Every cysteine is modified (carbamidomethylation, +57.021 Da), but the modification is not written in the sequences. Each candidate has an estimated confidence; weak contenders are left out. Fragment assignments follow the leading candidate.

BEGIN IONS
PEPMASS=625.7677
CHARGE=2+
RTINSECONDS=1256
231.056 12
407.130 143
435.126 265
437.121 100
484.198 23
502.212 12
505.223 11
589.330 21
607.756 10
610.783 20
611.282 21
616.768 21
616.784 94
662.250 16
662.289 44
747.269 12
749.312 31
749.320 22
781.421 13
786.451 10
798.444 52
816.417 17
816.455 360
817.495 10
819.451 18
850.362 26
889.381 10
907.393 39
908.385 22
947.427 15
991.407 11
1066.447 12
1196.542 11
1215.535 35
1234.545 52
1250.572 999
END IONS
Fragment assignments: 662.29 (y6), 749.32 (y7 +S), 850.36 (y8 +T), 907.39 (y9 +G), 502.21 (b5), 889.38 (y9-H2O), 484.20 (b5-H2O), 991.41 (b10-NH3), 616.77 (precursor-H2O++)
Sequences that fit:
1. DDLGTSSGFQSH, 90%
Mods: none
Monoisotopic mass: 1249.5211 Da
Explained intensity: 8%
Cleavages seen: 4 of 11
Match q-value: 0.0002
Protein match: Tryptophan 2,3-dioxygenase (kynA, Q9A4E8)
Residues: 99-110
Observed mass: 1249.521 Da
Order not fixed by the main ion series: D1-L3, S7-H12

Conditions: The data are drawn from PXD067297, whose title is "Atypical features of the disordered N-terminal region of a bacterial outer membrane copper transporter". Sample from Caulobacter vibrioides NA1000. Conditions of this sample: strain: NA1000; medium: PYE. Proteins were proteolysed with trypsin. Instrument used: timsTOF Pro.